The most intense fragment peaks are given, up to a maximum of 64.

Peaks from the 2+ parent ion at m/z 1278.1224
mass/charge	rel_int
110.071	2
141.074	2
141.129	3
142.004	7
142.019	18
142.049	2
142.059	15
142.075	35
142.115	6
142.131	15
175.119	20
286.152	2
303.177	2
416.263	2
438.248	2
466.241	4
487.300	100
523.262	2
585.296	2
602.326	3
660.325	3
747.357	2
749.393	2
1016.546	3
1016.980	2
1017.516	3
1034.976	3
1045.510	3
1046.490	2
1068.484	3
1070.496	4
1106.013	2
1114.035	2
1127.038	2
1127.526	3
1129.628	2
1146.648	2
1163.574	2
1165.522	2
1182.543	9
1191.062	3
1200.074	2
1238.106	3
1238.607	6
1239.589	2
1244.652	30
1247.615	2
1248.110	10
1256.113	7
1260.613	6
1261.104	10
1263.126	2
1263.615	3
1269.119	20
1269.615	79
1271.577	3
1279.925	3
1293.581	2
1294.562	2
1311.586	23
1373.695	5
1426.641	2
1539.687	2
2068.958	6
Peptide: GATVHGHSLRLDENGMMFDALQR
Probability: 99%
Molecular formula: C107H171N35O34S2
Monoisotopic mass: 2554.2169 Da
Mass error: +5.2 ppm
Bonds covered: 17 of 22
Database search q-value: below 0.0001
Source protein: Methyl-coenzyme M reductase subunit gamma (mcrG, Q6LWZ6)
Organism: Methanococcus maripaludis
Precursor neutral mass: 2554.230 Da
Order taken from the database: G1-T3, L9-R10, G15-M17
Assignments: y1 (175.119), y2 (303.177), y3 (416.263), y4 (487.300), y5 (602.326), y6 (749.393), y9 (1068.484), y10 (1182.543), y11 (1311.586), y13 (1539.687), y17^2 (1016.980), y18^2 (1045.510), y19^2 (1114.035), y20^2 (1163.574), b5 (466.241), b6 (523.262), b7 (660.325), b8 (747.357), b10 (1016.546), b11 (1129.628), b12 (1244.652), b13 (1373.695), b19 (2068.958), b19^2 (1034.976), b20^2 (1070.496), b21^2 (1127.038), b22^2 (1191.062), y2-17 (286.152), y5-17 (585.296), y10-17 (1165.522), y11-18 (1293.581), y11-17 (1294.562), a5 (438.248), parent-18^2 (1269.119), parent-17^2 (1269.615), Imm-H (110.071)

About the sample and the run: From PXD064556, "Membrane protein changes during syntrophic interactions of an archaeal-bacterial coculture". The study's record names Nitratidesulfovibrio vulgaris str. Hildenborough and Methanococcus maripaludis S2. Protease: trypsin. Note that the data were acquired on Orbitrap Exploris 480 with HCD fragmentation.